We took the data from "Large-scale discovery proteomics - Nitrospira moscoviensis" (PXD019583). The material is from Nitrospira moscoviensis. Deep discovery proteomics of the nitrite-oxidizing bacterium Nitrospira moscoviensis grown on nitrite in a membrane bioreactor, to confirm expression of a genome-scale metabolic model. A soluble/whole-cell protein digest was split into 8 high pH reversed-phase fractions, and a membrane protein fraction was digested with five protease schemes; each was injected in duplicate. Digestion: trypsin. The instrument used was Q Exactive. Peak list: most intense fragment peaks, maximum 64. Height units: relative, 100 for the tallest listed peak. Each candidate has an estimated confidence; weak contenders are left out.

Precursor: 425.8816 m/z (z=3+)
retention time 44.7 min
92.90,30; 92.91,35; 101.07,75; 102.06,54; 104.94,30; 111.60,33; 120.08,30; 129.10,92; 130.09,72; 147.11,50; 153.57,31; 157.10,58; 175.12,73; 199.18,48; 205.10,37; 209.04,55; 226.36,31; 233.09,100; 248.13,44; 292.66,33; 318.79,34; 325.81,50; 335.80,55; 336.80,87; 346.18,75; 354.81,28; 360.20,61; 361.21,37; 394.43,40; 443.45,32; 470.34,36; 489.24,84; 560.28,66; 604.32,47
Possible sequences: {"TMLIEQAENAR": "near certain"}
Modified residues: none | Elemental formula: C52H90N16O19S | Theoretical neutral mass: 1274.6289 Da | Matched intensity: 36% | Backbone bonds with an ion: 6 of 10 | Source protein: DNA polymerase I (polA, A0A0K2GIU7) | Protein's organism: Nitrospira moscoviensis | Precursor neutral mass: 1274.623 Da
Fragment assignments: b2 233.09, y4 489.24, b3 346.18, Imm-Q 101.07, y1 175.12, y5 560.28, y3 360.20, Imm-E 102.06, a2 205.10